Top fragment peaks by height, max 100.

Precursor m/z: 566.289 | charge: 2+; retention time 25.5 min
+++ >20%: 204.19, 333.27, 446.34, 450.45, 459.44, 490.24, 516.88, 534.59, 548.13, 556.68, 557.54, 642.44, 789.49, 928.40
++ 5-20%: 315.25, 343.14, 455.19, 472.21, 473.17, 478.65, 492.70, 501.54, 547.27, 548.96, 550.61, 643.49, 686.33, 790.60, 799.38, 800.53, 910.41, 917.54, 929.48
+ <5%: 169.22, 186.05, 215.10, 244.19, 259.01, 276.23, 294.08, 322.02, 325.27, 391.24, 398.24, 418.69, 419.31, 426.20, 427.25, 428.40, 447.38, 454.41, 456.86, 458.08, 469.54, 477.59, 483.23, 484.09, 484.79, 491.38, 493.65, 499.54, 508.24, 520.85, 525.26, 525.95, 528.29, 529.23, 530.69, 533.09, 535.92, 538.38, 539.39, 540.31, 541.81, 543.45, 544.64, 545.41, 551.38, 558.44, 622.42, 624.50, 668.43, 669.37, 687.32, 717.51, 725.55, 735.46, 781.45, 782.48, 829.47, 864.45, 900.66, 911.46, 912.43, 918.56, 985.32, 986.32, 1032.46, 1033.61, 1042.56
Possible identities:
1) VDQM(+15.99)PVLEGK - very strong, 99%
Modifications: oxidation on M4
Molecular formula: C48H82N12O17S
Calculated mass: 1130.5642 Da
Intensity explained: 66%
Bond coverage: 7 of 9
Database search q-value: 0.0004
Taxon: Bacteroides thetaiotaomicron
Measured neutral mass: 1130.563 Da
Ions assigned: 204.19 is y2; 333.27 is y3; 446.34 is y4; 642.44 is y6; 789.49 is y7; 917.54 is y8; 459.44 is y8^2+; 1032.46 is y9; 516.88 is y9^2+; 215.10 is b2; 343.14 is b3; 490.24 is b4; 686.33 is b6; 799.38 is b7; 928.40 is b8; 624.50 is y6-H2O; 450.45 is y8-H2O^2+; 472.21 is b4-H2O; 668.43 is b6-H2O; 781.45 is b7-H2O; 910.41 is b8-H2O; 315.25 is a3 or y3-H2O; 557.54 is parent-H2O^2+; 447.38 is y4 iso1; 491.38 is b4 iso1; 643.49 is y6 iso1; 687.32 is b6 iso1; 790.60 is y7 iso1; 800.53 is b7 iso1; 918.56 is y8 iso1; 929.48 is b8 iso1; 1033.61 is y9 iso1

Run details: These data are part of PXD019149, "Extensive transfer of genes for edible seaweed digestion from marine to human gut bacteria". Origin (species): Bacteroides thetaiotaomicron. Recorded for this sample: strain: 3731. Digestion of the proteins employed trypsin. Spectra from LTQ Orbitrap Classic, fragmentation method CID. Expect fragment mass errors of up to 0.5 m/z.